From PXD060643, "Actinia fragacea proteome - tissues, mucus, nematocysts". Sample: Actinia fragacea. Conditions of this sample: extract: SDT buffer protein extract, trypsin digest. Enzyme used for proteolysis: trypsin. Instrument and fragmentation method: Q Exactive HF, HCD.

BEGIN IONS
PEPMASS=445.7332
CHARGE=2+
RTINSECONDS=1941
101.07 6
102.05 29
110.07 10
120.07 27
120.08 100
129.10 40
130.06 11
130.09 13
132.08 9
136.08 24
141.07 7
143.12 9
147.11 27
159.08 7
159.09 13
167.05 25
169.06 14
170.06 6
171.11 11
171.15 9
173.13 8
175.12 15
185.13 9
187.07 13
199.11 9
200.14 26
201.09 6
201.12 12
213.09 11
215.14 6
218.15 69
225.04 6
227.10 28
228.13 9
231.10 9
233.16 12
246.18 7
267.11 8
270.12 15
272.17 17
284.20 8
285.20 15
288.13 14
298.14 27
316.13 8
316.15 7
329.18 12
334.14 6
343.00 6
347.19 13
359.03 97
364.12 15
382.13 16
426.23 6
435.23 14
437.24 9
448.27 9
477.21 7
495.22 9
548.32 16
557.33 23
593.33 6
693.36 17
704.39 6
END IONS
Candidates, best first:
  EGFLPEAK [firm, 98%]
PTMs: none
Monoisotopic mass: 889.4545 Da
Error: -3.0 ppm
Explained intensity: 43%
Bond coverage: 5 of 7
Precursor neutral mass: 889.452 Da
Cleavage: one end was not made by the enzyme
Annotated peaks:
| m/z | ion |
|---|---|
| 147.11 | y1 |
| 218.15 | y2 |
| 347.19 | y3 |
| 557.33 | y5 |
| 704.39 | y6 |
| 187.07 | b2 |
| 334.14 | b3 |
| 129.10 | y1-H2O |
| 130.09 | y1-NH3 |
| 200.14 | y2-H2O |
| 201.12 | y2-NH3 |
| 329.18 | y3-H2O |
| 426.23 | y4-H2O |
| 169.06 | b2-H2O |
| 316.13 | b3-H2O |
| 102.05 | a1 |
| 159.08 | a2 |
| 298.14 | internal PEA |
| 120.08 | immonium F |